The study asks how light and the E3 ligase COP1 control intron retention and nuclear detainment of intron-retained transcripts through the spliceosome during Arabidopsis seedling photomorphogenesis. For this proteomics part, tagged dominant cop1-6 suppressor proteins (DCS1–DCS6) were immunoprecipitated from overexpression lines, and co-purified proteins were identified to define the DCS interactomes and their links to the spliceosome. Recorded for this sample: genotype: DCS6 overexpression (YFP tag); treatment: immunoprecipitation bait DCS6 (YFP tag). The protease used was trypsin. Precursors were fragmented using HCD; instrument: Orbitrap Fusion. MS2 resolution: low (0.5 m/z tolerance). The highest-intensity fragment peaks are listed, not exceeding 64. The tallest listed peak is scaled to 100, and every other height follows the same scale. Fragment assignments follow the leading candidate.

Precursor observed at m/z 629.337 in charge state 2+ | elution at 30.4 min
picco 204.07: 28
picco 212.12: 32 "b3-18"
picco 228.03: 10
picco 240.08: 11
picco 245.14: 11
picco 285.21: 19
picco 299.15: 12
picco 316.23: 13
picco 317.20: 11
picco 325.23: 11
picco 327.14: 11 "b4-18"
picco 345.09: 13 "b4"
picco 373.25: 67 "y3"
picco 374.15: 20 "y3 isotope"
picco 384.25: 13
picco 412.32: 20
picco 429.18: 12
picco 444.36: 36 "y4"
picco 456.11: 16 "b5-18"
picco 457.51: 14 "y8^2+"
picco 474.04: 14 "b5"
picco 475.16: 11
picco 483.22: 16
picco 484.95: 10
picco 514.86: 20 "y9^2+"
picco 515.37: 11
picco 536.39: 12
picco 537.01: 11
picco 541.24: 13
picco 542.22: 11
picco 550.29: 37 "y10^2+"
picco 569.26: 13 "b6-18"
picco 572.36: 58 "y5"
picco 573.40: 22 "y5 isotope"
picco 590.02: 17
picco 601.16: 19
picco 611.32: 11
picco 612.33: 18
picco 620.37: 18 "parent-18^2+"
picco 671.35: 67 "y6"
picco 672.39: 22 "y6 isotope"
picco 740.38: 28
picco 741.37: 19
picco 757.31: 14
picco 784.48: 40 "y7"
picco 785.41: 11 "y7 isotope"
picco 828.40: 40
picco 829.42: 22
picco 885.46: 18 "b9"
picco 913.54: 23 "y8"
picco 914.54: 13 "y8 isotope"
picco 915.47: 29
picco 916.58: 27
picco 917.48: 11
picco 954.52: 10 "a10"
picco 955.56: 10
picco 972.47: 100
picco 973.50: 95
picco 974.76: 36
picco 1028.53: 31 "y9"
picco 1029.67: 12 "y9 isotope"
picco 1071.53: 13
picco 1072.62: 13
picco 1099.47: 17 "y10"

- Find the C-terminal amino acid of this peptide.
  The residue is lysine (K).

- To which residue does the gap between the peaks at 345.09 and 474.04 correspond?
  They sit 128.95 apart, and that matches glutamate (E) (residue mass 129.04).

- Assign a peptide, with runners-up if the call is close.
  GTADEIVKAPEK
How sure: 99%

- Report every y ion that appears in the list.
  y3, y4, y5, y6, y7, y8, y9 and y10.

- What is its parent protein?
  Ubiquitin carboxyl-terminal hydrolase 6 (UBP6, Q949Y0), residues 72 to 83; the same sequence is also encoded elsewhere (other genes: 4).